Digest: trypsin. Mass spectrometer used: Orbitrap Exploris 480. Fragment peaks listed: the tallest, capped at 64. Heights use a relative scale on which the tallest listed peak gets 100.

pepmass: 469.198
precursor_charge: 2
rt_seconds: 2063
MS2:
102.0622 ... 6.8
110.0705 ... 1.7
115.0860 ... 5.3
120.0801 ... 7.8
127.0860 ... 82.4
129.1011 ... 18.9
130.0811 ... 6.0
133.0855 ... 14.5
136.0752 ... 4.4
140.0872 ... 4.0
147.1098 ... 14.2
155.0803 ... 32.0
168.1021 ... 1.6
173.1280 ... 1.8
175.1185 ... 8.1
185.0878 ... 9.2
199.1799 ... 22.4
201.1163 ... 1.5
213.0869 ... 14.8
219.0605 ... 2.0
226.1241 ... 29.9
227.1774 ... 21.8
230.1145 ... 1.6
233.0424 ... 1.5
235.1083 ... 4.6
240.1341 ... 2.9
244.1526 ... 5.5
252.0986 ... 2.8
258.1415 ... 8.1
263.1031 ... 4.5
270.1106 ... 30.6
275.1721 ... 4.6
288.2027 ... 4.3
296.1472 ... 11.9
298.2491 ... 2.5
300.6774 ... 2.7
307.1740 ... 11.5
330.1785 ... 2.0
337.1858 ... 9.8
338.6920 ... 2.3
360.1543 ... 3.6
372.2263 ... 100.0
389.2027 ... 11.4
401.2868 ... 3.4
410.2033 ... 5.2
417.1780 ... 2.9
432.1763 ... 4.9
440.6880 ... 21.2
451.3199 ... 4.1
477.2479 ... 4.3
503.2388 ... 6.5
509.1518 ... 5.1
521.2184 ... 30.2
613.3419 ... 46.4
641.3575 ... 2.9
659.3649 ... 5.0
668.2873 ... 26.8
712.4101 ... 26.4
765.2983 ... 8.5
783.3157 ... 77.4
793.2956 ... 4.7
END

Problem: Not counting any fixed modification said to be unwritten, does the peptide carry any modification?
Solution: Yes. To be listed: methylthio (MMTS) blocking on C5.

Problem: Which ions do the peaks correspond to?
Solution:
120.0801 → imm. F
127.0860 → a2
129.1011 → y1-H2O
155.0803 → b2
213.0869 → int PD
235.1083 → int DF-CO
252.0986 → b3-H2O
258.1415 → y2-NH3
263.1031 → int DF
270.1106 → b3
275.1721 → y2
360.1543 → int PDF
372.2263 → y3
417.1780 → b4
432.1763 → y7-NH3^2
440.6880 → y7^2
509.1518 → int PDFC[Methylthio]
521.2184 → y4
668.2873 → y5
765.2983 → y6-H2O
783.3157 → y6

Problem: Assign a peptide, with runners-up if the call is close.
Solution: {"GPDFC[Methylthio]PQK": 0.99}